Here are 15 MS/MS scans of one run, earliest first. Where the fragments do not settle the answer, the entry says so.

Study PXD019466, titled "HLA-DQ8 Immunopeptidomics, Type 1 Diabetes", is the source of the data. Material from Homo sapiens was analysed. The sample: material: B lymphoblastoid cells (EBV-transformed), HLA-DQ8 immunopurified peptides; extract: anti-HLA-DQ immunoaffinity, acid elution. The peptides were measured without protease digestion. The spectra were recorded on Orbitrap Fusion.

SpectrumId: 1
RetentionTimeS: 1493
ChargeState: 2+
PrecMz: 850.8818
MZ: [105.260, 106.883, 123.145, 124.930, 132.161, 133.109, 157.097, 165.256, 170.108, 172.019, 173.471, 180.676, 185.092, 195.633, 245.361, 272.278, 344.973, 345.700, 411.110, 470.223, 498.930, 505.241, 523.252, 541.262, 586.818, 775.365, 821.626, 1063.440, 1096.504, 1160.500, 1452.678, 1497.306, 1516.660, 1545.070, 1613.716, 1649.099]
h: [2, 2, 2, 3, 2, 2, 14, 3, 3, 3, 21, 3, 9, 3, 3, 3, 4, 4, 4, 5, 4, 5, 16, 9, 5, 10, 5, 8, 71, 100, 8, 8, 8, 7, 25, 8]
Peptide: SPPSTAPGGSGAGEERM(ox)P
Probability correct: 90%
Labelled peaks: 157.097 (a(2)) | 185.092 (b(2)) | 470.223 (b(5)) | 523.252 (b(6)-H2O) | 541.262 (b(6)) | 1063.440 (y(11)) | 1096.504 (y(12)-CH4SO) | 1160.500 (y(12)) | 1516.660 (y(16)) | 1613.716 (y(17))

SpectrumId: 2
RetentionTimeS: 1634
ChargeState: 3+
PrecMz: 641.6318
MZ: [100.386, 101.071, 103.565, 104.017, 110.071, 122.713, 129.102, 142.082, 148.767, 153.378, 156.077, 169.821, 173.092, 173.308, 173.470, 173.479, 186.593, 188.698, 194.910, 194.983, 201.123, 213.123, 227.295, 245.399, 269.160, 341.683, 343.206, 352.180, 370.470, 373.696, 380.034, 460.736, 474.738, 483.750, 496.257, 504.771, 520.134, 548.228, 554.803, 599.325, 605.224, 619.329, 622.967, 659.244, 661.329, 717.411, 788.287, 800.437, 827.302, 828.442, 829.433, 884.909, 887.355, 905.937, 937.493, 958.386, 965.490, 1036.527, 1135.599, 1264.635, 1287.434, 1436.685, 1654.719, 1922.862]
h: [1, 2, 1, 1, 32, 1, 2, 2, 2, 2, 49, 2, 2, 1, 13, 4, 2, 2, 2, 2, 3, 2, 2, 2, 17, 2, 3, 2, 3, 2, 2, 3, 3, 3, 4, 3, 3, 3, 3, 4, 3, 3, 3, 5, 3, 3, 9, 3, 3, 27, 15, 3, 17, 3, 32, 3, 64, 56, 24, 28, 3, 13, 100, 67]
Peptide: SVRQQTQHAVEGDCDIH
Probability correct: 99%
Labelled peaks: 101.071 (immonium Q) | 110.071 (immonium H) | 156.077 (y(1)) | 269.160 (y(2)) | 341.683 (b(6)-H2O++) | 343.206 (b(3)) | 474.738 (b(8)-NH3++) | 548.228 (y(10)++) | 599.325 (b(5)) | 659.244 (y(6)) | 661.329 (b(12)++) | 788.287 (y(7)) | 887.355 (y(8)) | 937.493 (a(8)) | 958.386 (y(9)) | 965.490 (b(8)) | 1036.527 (b(9)) | 1135.599 (b(10)) | 1264.635 (b(11)) | 1436.685 (b(13)) | 1654.719 (b(15)) | 1922.862 (precursor)

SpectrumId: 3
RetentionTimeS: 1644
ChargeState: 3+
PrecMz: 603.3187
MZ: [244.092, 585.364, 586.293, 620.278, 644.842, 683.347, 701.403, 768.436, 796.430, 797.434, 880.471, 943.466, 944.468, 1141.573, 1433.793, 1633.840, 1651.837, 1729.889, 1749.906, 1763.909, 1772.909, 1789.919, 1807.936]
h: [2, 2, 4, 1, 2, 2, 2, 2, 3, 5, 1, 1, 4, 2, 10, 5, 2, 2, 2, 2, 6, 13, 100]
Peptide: GTTDKYGRLDRELQR
Probability correct: 60%
Labelled peaks: 644.842 (y(10)-NH3++) | 701.403 (y(5)) | 1433.793 (y(11)) | 1633.840 (b(14)) | 1807.936 (precursor)

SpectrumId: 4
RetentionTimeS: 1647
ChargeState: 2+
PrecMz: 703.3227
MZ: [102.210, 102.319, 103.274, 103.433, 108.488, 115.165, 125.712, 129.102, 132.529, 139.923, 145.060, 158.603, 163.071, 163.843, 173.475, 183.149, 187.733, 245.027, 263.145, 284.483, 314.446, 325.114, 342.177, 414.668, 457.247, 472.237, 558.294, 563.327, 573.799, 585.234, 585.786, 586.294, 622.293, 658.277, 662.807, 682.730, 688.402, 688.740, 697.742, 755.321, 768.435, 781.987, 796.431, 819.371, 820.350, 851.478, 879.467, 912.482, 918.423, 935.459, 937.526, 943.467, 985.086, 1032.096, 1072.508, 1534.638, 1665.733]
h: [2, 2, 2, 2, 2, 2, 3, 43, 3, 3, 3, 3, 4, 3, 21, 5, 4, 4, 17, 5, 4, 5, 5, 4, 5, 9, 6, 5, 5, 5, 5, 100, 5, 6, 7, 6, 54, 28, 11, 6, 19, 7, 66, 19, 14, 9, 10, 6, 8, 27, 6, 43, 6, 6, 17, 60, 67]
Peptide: GRGVSEPLM(ox)ENGSG
Probability correct: 99%
Labelled peaks: 145.060 (y(2)-H2O) | 163.071 (y(2)) | 342.177 (b(7)++) | 457.247 (b(5)) | 472.237 (b(9)++) | 586.294 (b(6)) | 622.293 (b(12)++) | 768.435 (a(8)) | 796.431 (b(8)) | 820.350 (y(8)) | 879.467 (b(9)-CH4SO) | 943.467 (b(9)) | 1072.508 (b(10))

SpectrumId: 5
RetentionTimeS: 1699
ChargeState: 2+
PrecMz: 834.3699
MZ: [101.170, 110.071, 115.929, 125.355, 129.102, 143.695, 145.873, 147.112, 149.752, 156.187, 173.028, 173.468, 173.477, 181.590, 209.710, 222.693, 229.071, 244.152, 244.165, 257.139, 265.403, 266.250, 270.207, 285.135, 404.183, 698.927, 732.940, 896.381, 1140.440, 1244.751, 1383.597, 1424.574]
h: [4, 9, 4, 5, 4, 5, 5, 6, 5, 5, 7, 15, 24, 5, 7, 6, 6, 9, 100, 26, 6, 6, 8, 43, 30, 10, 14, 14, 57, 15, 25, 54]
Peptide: HFHDSGVGDLDEDPK
Probability correct: 60%
Labelled peaks: 110.071 (immonium H) | 129.102 (y(1)-H2O) | 147.112 (y(1)) | 244.165 (y(2)) | 257.139 (a(2)) | 285.135 (b(2)) | 404.183 (b(3)-H2O) | 1383.597 (y(13)) | 1424.574 (b(13))

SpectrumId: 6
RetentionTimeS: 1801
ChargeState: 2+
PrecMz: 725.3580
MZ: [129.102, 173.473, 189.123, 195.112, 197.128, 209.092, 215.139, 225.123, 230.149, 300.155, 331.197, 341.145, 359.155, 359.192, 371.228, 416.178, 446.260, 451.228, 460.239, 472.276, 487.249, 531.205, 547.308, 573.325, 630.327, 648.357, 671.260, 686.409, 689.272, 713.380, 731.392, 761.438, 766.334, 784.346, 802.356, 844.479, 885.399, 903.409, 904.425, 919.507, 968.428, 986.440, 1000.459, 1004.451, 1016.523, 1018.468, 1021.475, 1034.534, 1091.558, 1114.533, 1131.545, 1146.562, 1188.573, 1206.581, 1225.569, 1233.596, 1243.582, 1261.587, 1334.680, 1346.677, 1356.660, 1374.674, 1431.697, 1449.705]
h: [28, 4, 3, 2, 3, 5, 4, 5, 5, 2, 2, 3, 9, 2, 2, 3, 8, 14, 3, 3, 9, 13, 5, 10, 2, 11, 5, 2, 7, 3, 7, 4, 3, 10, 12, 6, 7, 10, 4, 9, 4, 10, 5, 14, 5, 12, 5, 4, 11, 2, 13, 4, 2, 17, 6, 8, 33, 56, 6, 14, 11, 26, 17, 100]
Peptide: DKDGDGTITTKELG
Probability correct: 99%
Labelled peaks: 189.123 (y(2)) | 197.128 (internal TI-H2O) | 215.139 (internal TI) | 230.149 (internal TK) | 300.155 (y(3)-H2O) | 331.197 (internal TTK) | 341.145 (b(3)-H2O) | 359.155 (b(3)) | 359.192 (internal TKE) | 371.228 (internal KEL) | 416.178 (b(4)) | 446.260 (y(4)) | 460.239 (internal TTKE) | 472.276 (internal TKEL) | 531.205 (b(5)) | 547.308 (y(5)) | 648.357 (y(6)) | 671.260 (b(7)-H2O) | 689.272 (b(7)) | 761.438 (y(7)) | 784.346 (b(8)-H2O) | 802.356 (b(8)) | 844.479 (y(8)-H2O) | 885.399 (b(9)-H2O) | 903.409 (b(9)) | 919.507 (y(9)) | 986.440 (b(10)-H2O) | 1004.451 (b(10)) | 1016.523 (y(10)-H2O) | 1034.534 (y(10)) | 1091.558 (y(11)) | 1114.533 (b(11)-H2O) | 1188.573 (y(12)-H2O) | 1206.581 (y(12)) | 1233.596 (a(12)) | 1243.582 (b(12)-H2O) | 1261.587 (b(12)) | 1334.680 (y(13)) | 1346.677 (a(13)) | 1356.660 (b(13)-H2O) | 1374.674 (b(13)) | 1449.705 (precursor)

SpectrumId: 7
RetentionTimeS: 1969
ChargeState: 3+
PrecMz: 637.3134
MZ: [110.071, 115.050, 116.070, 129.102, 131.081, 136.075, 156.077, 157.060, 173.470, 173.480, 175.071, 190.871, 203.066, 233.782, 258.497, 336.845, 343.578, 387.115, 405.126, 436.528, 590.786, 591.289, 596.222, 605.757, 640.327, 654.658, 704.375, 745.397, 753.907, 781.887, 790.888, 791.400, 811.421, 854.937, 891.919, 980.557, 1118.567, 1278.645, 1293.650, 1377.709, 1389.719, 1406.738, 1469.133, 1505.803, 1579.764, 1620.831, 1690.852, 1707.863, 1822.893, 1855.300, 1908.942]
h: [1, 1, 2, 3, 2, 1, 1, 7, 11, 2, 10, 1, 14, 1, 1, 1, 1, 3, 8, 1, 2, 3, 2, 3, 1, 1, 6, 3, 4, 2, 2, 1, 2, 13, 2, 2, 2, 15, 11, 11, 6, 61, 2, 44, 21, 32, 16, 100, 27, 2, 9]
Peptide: SDSDVLIRDNYERAEK
Probability correct: 90%
Labelled peaks: 129.102 (y(1)-H2O) | 136.075 (immonium Y) | 175.071 (a(2)) | 203.066 (b(2)) | 387.115 (b(4)-H2O) | 405.126 (b(4)) | 590.786 (y(9)++) | 1293.650 (y(10)) | 1389.719 (y(11)-NH3) | 1406.738 (y(11)) | 1505.803 (y(12)) | 1620.831 (y(13)) | 1690.852 (y(14)-NH3) | 1707.863 (y(14)) | 1822.893 (y(15))

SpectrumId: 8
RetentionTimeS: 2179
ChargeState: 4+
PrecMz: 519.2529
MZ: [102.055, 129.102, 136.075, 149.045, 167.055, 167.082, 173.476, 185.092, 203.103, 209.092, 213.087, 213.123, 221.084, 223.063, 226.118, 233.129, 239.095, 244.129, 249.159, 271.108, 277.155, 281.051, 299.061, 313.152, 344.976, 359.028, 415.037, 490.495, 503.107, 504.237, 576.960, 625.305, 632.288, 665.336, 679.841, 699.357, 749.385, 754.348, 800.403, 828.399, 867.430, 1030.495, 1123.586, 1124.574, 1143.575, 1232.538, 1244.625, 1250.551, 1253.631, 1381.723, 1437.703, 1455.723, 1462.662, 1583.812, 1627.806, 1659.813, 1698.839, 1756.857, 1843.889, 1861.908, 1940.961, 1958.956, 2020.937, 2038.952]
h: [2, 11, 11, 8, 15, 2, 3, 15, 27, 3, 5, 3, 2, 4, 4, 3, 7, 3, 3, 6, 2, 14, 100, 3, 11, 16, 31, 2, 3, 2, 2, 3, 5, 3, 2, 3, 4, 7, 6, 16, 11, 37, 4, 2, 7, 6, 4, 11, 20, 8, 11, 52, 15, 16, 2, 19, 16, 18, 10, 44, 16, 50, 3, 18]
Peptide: DPYDKPNTIYIERHEPS
Probability correct: 99%
Labelled peaks: 102.055 (immonium E) | 136.075 (immonium Y) | 185.092 (a(2)) | 203.103 (y(2)) | 213.087 (b(2)) | 244.129 (internal DK) | 249.159 (internal IY-CO) | 277.155 (internal IY) | 313.152 (y(5)++) | 490.495 (y(16)++++) | 625.305 (y(5)) | 679.841 (y(11)++) | 754.348 (y(6)) | 867.430 (y(7)) | 1030.495 (y(8)) | 1143.575 (y(9)) | 1244.625 (y(10)) | 1437.703 (y(12)-H2O) | 1455.723 (y(12)) | 1583.812 (y(13)) | 1698.839 (y(14)) | 1843.889 (y(15)-H2O) | 1861.908 (y(15)) | 1940.961 (y(16)-H2O) | 1958.956 (y(16))

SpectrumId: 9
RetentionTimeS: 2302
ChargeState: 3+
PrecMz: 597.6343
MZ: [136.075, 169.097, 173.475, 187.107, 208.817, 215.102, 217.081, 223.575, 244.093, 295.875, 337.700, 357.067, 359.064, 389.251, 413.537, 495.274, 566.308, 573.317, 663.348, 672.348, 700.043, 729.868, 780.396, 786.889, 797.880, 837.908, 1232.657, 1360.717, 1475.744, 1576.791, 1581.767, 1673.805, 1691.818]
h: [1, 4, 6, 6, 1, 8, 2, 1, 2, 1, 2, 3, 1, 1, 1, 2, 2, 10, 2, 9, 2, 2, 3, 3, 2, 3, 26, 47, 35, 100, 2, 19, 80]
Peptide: VDTDQSGVLSDREIRT
Probability correct: 99%
Labelled peaks: 187.107 (a(2)) | 215.102 (b(2)) | 217.081 (internal DT) | 244.093 (internal DQ) | 337.700 (y(5)++) | 389.251 (y(3)) | 495.274 (y(8)++) | 573.317 (y(10)++) | 672.348 (y(12)-NH3++) | 729.868 (y(13)-NH3++) | 1232.657 (y(11)) | 1360.717 (y(12)) | 1475.744 (y(13)) | 1576.791 (y(14)) | 1673.805 (y(15)-H2O) | 1691.818 (y(15))

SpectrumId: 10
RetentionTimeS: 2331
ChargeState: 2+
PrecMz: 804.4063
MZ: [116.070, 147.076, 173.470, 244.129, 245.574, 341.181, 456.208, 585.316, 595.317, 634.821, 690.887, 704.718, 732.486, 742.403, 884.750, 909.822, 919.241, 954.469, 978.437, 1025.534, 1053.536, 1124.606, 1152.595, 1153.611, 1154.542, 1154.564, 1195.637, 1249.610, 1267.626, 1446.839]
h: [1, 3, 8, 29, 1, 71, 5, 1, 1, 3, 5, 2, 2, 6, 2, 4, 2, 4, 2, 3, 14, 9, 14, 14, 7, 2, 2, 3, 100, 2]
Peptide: IPGDRESQAVVDPPQ
Probability correct: 90%
Labelled peaks: 147.076 (y(1)) | 244.129 (y(2)) | 341.181 (y(3)) | 456.208 (y(4)) | 954.469 (b(9)) | 1025.534 (a(10)) | 1053.536 (b(10)) | 1124.606 (a(11)) | 1152.595 (b(11)) | 1249.610 (b(12)-H2O) | 1267.626 (b(12))

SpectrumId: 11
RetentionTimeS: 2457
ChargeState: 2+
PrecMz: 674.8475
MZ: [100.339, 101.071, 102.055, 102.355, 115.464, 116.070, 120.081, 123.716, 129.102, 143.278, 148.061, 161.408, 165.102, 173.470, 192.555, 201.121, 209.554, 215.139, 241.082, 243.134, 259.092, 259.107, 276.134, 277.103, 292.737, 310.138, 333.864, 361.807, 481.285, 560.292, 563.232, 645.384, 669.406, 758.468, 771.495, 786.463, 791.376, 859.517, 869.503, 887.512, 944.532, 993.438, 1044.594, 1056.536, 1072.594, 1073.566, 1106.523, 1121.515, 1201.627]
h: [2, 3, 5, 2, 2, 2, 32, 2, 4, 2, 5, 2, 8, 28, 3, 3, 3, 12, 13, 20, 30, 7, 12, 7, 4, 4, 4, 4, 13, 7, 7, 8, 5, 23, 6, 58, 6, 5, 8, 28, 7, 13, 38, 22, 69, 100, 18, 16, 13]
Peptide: FQGARIITGQEE
Probability correct: 99%
Labelled peaks: 101.071 (immonium Q) | 102.055 (immonium E) | 120.081 (immonium F) | 148.061 (y(1)) | 215.139 (internal IT) | 259.092 (y(2)-H2O) | 259.107 (b(2)-NH3) | 276.134 (b(2)) | 277.103 (y(2)) | 560.292 (b(5)) | 563.232 (y(5)) | 758.468 (a(7)) | 786.463 (b(7)) | 859.517 (a(8)) | 869.503 (b(8)-H2O) | 887.512 (b(8)) | 944.532 (b(9)) | 1044.594 (a(10)) | 1056.536 (y(10)-NH3) | 1072.594 (b(10)) | 1073.566 (y(10)) | 1201.627 (b(11))

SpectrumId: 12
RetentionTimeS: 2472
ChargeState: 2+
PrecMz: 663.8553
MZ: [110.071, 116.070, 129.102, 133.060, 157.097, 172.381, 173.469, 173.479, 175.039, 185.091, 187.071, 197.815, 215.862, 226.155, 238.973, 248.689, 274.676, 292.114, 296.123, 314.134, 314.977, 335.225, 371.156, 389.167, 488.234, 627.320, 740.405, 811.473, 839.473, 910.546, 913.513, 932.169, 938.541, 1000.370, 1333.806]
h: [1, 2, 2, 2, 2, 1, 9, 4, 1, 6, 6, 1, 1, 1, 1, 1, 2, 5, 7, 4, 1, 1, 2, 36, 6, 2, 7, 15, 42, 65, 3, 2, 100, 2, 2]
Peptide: LRDNQLVVPSEG
Probability correct: 90%
Labelled peaks: 157.097 (internal PS-CO) | 185.091 (internal PS) | 187.071 (y(2)-H2O) | 292.114 (y(3)) | 296.123 (internal PSE-H2O) | 314.134 (internal PSE) | 371.156 (y(4)-H2O) | 389.167 (y(4)) | 488.234 (y(5)) | 627.320 (b(5)) | 740.405 (b(6)) | 811.473 (a(7)) | 839.473 (b(7)) | 910.546 (a(8)) | 938.541 (b(8))

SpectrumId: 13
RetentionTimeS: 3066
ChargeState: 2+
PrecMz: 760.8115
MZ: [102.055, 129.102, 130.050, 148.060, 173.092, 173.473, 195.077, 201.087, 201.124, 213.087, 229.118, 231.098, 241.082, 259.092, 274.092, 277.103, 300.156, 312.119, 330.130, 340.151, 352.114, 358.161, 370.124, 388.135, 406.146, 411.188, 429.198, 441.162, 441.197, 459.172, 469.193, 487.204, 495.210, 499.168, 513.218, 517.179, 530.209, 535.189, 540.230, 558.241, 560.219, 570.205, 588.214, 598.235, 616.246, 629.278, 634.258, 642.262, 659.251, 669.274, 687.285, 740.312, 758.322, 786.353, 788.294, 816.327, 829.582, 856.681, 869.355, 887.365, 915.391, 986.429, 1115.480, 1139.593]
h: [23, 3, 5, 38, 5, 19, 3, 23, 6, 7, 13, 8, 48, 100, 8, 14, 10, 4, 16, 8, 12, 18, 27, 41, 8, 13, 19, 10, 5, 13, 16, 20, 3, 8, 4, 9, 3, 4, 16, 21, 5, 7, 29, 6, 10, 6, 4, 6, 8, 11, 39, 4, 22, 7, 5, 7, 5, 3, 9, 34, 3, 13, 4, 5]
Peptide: AEEEEVAEVEEEE
Probability correct: 99%
Labelled peaks: 102.055 (immonium E) | 130.050 (y(1)-H2O) | 148.060 (y(1)) | 173.092 (a(2)) | 201.087 (b(2)) | 201.124 (internal EV-CO) | 229.118 (internal EV) | 259.092 (y(2)-H2O) | 277.103 (y(2)) | 300.156 (internal EVA) | 312.119 (b(3)-H2O) | 330.130 (b(3)) | 340.151 (internal EEV-H2O) | 358.161 (internal EEV) | 388.135 (y(3)-H2O) | 406.146 (y(3)) | 429.198 (internal EEVA) | 441.162 (b(4)-H2O) | 459.172 (b(4)) | 487.204 (internal EEEV) | 517.179 (y(4)-H2O) | 535.189 (y(4)) | 560.219 (a(5)) | 570.205 (b(5)-H2O) | 588.214 (b(5)) | 616.246 (y(5)-H2O) | 634.258 (y(5)) | 669.274 (b(6)-H2O) | 687.285 (b(6)) | 740.312 (b(7)-H2O) | 758.322 (b(7)) | 816.327 (y(7)-H2O) | 869.355 (b(8)-H2O) | 887.365 (b(8)) | 915.391 (y(8)-H2O) | 986.429 (b(9)) | 1115.480 (b(10))

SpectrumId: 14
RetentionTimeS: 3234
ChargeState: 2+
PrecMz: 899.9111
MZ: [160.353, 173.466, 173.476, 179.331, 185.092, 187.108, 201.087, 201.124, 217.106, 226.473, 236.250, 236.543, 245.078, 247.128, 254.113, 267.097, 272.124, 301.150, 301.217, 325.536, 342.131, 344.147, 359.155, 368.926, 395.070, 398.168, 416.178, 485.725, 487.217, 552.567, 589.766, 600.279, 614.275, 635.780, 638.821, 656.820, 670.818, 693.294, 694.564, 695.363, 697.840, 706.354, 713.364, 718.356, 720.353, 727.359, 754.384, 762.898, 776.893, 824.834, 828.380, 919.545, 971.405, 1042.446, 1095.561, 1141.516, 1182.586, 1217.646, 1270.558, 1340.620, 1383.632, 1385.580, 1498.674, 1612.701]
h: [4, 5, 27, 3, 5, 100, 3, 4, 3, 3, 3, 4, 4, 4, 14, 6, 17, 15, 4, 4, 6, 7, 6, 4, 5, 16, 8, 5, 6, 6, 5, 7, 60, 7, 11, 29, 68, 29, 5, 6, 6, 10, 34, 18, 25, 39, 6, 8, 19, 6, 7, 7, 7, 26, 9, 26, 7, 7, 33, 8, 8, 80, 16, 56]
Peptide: DPESEADRAAVEDINPA
Probability correct: 98%
Labelled peaks: 185.092 (a(2)) | 187.108 (y(2)) | 201.087 (internal EA) | 245.078 (internal ED) | 301.150 (y(3)) | 342.131 (b(3)) | 344.147 (internal VED) | 635.780 (b(12)++) | 693.294 (b(13)++) | 971.405 (b(9)) | 1042.446 (b(10)) | 1141.516 (b(11)) | 1270.558 (b(12)) | 1385.580 (b(13)) | 1498.674 (b(14)) | 1612.701 (b(15))

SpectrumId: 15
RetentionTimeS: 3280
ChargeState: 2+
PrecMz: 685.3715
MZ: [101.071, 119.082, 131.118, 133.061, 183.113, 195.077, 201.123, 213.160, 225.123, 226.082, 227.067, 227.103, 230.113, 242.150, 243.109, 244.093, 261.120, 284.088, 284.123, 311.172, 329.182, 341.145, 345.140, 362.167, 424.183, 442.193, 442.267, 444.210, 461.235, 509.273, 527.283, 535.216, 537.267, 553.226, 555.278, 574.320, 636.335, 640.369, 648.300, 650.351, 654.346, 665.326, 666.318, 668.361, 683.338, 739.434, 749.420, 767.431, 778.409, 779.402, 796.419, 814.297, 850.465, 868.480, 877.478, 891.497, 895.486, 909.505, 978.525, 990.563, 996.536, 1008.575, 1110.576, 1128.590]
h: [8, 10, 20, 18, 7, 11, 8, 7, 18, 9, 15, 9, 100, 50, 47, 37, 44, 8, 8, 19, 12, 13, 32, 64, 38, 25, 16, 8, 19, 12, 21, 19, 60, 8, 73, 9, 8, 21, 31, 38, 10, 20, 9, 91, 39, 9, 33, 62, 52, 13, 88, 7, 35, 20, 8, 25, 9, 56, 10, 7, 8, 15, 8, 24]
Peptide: IQPEGGTIIVTQN
Probability correct: 99%
Labelled peaks: 101.071 (immonium Q) | 133.061 (y(1)) | 183.113 (internal VT-H2O) | 201.123 (internal VT) | 213.160 (internal IV) | 225.123 (b(2)-NH3) | 227.103 (internal PE) | 230.113 (internal TQ) | 242.150 (b(2)) | 243.109 (y(2)-H2O) | 244.093 (y(2)-NH3) | 261.120 (y(2)) | 284.123 (internal PEG) | 311.172 (internal VTQ-H2O) | 329.182 (internal VTQ) | 341.145 (internal PEGG) | 345.140 (y(3)-NH3) | 362.167 (y(3)) | 442.193 (internal PEGGT) | 442.267 (internal IVTQ) | 444.210 (y(4)-NH3) | 461.235 (y(4)) | 555.278 (internal PEGGTI) | 574.320 (y(5)) | 665.326 (b(7)-H2O) | 683.338 (b(7)) | 778.409 (b(8)-H2O) | 796.419 (b(8)) | 891.497 (b(9)-H2O) | 909.505 (b(9)) | 990.563 (b(10)-H2O) | 1008.575 (b(10)) | 1110.576 (y(11)-H2O) | 1128.590 (y(11))